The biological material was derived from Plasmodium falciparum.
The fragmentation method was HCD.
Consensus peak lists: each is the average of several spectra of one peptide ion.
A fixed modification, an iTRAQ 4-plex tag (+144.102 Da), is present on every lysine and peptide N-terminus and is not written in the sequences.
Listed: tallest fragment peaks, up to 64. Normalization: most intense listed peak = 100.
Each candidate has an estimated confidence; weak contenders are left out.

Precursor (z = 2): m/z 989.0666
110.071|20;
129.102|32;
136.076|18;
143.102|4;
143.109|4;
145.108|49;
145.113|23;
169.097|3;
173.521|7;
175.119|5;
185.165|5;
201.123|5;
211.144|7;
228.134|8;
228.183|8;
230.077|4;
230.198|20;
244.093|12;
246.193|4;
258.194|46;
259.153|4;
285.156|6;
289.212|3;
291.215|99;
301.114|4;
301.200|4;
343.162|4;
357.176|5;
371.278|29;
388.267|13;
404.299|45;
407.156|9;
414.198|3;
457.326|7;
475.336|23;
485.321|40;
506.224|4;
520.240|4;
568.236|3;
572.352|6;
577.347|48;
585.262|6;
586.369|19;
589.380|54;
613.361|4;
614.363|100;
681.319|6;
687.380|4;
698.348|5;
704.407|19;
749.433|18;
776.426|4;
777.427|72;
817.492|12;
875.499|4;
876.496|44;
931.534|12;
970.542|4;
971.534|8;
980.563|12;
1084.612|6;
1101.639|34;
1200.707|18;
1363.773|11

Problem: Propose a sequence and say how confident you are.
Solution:
1) IINEYVLGNLDNAIK [0.99]

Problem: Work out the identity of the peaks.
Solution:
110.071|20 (?);
129.102|32 (?);
136.076|18 (imm. Y);
143.102|4 (?);
143.109|4 (?);
145.108|49 (cleaved tag);
145.113|23 (?);
169.097|3 (?);
173.521|7 (?);
175.119|5 (?);
185.165|5 (?);
201.123|5 (?);
211.144|7 (?);
228.134|8 (internal-IN);
228.183|8 (?);
230.077|4 (internal-DN);
230.198|20 (a1);
244.093|12 (internal-NE);
246.193|4 (?);
258.194|46 (b1);
259.153|4 (?);
285.156|6 (internal-LGN);
289.212|3 (?);
291.215|99 (y1);
301.114|4 (internal-DNA);
301.200|4 (?);
343.162|4 (internal-NLD);
357.176|5 (internal-INE);
371.278|29 (b2);
388.267|13 (?);
404.299|45 (y2);
407.156|9 (internal-NEY);
414.198|3 (internal-LDNA);
457.326|7 (a3);
475.336|23 (y3);
485.321|40 (b3);
506.224|4 (internal-NEYV);
520.240|4 (internal-INEY);
568.236|3 (?);
572.352|6 (y4-NH3);
577.347|48 (?);
585.262|6 (?);
586.369|19 (a4);
589.380|54 (y4);
613.361|4 (?);
614.363|100 (b4);
681.319|6 (?);
687.380|4 (y5-NH3);
698.348|5 (?);
704.407|19 (y5);
749.433|18 (a5);
776.426|4 (?);
777.427|72 (b5);
817.492|12 (y6);
875.499|4 (?);
876.496|44 (b6);
931.534|12 (y7);
970.542|4 (y8-H2O);
971.534|8 (?);
980.563|12 (parent-NH3^2);
1084.612|6 (y9-NH3);
1101.639|34 (y9);
1200.707|18 (y10);
1363.773|11 (y11)

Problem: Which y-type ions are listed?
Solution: y1, y2, y3, y4, y5, y6, y7, y9, y10 and y11.